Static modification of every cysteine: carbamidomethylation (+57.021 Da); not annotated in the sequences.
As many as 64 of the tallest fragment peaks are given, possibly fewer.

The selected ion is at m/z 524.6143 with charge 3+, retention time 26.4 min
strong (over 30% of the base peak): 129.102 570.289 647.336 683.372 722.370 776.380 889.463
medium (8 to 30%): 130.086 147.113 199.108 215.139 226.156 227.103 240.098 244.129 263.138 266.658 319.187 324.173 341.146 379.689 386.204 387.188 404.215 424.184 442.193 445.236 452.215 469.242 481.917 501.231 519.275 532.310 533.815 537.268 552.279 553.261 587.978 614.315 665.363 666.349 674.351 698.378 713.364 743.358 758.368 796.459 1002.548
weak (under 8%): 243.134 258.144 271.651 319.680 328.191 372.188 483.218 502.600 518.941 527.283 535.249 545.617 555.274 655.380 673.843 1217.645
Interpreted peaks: 147.11 is y1 +K, 404.22 is y3 +QE, 532.31 is y4 +K, 266.66 is y4^2, 647.34 is y5 +D, 324.17 is y5^2, 776.38 is y6 +E, 889.46 is y7 +L, 445.24 is y7^2, 1002.55 is y8 +I, 1217.65 is y10 +NT, 673.84 is y11^2 +E, 722.37 is y12^2 +P, 481.92 is y12^3, 226.16 is b2 +KP, 469.24 is b4 +EN, 570.29 is b5 +T, 683.37 is b6 +I, 796.46 is b7 +L, 713.36 is b12^2, 129.10 is y1-H2O, 130.09 is y1-NH3, 258.14 is y2-H2O, 386.20 is y3-H2O, 387.19 is y3-NH3, 758.37 is y6-H2O, 379.69 is y6-H2O^2, 452.22 is b4-NH3, 552.28 is b5-H2O, 553.26 is b5-NH3, 665.36 is b6-H2O, 666.35 is b6-NH3, 655.38 is a6, 518.94 is prec-NH3^3, 199.11 is internal-PE-CO, 215.14 is internal-TI, 227.10 is internal-PE, 243.13 is internal-LE, 244.13 is internal-DK, 341.15 is internal-PEN, 372.19 is internal-DKQ, 442.19 is internal-PENT, 501.23 is internal-EDKQ, 555.27 is internal-PENTI
Match: KPENTILEDKQEK
Estimated confidence: 99%
PTMs: none; Chemical formula: C67H114N18O25; Theoretical neutral mass: 1570.8203 Da; Mass error: +0.5 ppm; Bonds covered: 11 of 12; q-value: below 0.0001; Protein: G patch domain-containing protein 1 homolog (LOC113494288, A0A7E5VJJ0); Taxon: Trichoplusia ni; Measured neutral mass: 1570.821 Da; Order taken from the database: Q11-E12

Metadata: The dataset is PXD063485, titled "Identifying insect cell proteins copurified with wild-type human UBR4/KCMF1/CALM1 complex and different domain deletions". Derived from Trichoplusia ni. Recorded for this sample: strain: High Five cells; material: purified recombinant human UBR4/KCMF1/CALM1 complex with copurified insect proteins; extract: HisTrap affinity and size-exclusion purification. The digestion used trypsin. Acquisition: HCD on Orbitrap Exploris 480.